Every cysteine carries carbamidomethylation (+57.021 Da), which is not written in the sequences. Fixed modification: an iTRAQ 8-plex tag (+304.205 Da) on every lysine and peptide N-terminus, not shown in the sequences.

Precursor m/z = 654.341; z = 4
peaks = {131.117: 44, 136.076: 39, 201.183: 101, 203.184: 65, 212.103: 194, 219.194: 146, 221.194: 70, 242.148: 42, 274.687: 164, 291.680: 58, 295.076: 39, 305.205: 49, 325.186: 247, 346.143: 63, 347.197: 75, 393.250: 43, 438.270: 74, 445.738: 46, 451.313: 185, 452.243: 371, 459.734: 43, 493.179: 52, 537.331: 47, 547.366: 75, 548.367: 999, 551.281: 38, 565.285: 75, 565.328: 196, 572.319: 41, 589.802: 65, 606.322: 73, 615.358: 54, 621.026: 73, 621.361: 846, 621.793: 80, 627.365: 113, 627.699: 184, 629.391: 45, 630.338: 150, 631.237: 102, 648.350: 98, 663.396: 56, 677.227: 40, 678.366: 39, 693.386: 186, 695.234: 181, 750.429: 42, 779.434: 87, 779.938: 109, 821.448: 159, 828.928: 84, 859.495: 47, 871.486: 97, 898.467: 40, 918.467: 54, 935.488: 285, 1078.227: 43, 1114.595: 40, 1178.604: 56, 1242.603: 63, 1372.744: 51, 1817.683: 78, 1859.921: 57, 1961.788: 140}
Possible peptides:
1. M(+15.99)IQQNPNLLPTM(+15.99)M(+15.99)SDPK, 0.70
2. M(+15.99)IQQNPNLLP(+15.99)TM(+15.99)MSDPK, 0.15
3. M(+15.99)IQQNPNLLP(+15.99)TMM(+15.99)SDPK, 0.15
The doubt is over which residue is modified.
Fragment ions, taking the likeliest candidate: y2++ (274.687), internal PNL (325.186), internal PTM(+15.99) (346.143), internal PNLL (438.270), y1 (451.313), b1 (452.243), internal PTM(+15.99)M(+15.99) (493.179), a2 (537.331), y2 (548.367), b2 (565.328), y8-CH4SO++ (589.802), y8++ (621.793), b3-CH4SO (629.391), y3 (663.396), b3 (693.386), internal PTM(+15.99)M(+15.99)SD (695.234), y4 (750.429), b4 (821.448), b5-CH4SO (871.486), b5-NH3 (918.467), b5 (935.488), y8-CH4SO (1178.604), y8 (1242.603), b9 (1372.744)

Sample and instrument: The sample was taken from Phaeodactylum tricornutum. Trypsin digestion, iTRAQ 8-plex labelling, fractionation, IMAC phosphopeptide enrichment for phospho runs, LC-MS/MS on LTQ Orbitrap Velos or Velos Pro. Sample conditions: material: cells; fraction: fraction 1. Instrument | LTQ Orbitrap Velos.